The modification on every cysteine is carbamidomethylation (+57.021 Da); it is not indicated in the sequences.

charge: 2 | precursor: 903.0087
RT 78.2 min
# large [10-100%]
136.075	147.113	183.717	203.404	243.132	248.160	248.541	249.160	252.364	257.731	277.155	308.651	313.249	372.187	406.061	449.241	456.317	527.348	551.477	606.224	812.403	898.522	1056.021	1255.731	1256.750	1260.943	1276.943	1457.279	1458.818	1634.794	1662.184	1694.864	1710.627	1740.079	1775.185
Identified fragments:
m/z 136.08: Imm-Y
m/z 147.11: y1
m/z 249.16: a2
m/z 277.16: b2
m/z 449.24: b4
m/z 456.32: y4
m/z 527.35: y5
m/z 898.52: y8
m/z 1255.73: y11
Assignment: YLATTPFLLEEAPIVK
Estimated confidence: 90%
Mods: none; Elemental formula: C87H137N17O24; Bond coverage: 7 of 15; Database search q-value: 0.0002; Observed mass: 1804.003 Da; Order not fixed by the main ion series: Y1-L2, A3-T4, P6-L8, L9-E11, P13-V15

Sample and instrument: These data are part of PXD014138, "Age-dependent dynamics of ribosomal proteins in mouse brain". Taxon: Mus musculus. Experimental condition: strain: CD-1 IGS. Protein cleavage by trypsin. Acquired on Orbitrap Fusion.